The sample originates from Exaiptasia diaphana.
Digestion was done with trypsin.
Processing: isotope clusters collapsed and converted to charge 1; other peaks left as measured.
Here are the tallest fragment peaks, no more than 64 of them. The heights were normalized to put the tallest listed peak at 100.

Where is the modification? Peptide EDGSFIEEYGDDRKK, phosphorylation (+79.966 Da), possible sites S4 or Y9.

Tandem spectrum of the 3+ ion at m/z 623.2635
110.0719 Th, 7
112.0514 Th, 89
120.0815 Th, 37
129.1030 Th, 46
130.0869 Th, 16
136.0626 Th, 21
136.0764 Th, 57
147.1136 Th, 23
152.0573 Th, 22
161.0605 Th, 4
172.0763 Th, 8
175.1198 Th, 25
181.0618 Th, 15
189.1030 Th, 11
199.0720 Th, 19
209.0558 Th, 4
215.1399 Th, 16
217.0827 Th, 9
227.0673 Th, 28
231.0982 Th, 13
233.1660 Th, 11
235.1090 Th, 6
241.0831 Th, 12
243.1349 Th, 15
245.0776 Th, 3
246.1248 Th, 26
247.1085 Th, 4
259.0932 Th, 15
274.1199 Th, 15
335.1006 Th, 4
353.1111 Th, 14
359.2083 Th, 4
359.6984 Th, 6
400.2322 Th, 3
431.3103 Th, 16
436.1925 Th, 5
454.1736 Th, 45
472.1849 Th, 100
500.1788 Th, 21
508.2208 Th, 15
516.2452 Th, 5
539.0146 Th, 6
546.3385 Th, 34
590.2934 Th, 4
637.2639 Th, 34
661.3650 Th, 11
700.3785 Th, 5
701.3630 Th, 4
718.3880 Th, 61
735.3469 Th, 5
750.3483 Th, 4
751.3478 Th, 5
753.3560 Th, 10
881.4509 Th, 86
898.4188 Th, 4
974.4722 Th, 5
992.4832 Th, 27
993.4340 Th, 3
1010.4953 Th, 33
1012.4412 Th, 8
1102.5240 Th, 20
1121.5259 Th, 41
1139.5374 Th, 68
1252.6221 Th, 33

Modification at S4 explains y7 at 881.4509, y8 at 1010.4953 and y9 at 1139.5374; modification at Y9 does not. The answer is S4, corresponding to EDGS(ph)FIEEYGDDRKK.

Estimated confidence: high
Fragment matches: 147.11 [y1], 431.31 [y3], 546.34 [y4], 661.37 [y5], 718.39 [y6], 359.70 [y6^2+], 881.45 [y7], 1010.50 [y8], 1139.54 [y9], 1252.62 [y10], 245.08 [b2], 129.10 [y1-H2O], 130.09 [y1-NH3], 700.38 [y6-H2O], 701.36 [y6-NH3], 992.48 [y8-H2O], 1121.53 [y9-H2O], 227.07 [b2-H2O], 217.08 [a2], 215.14 [internal IE-CO], 231.10 [internal EE-CO], 241.08 [internal EE-H2O], 243.13 [internal IE], 259.09 [internal EE], 400.23 [internal DRK], 120.08 [imm(F)], 136.08 [imm(Y)]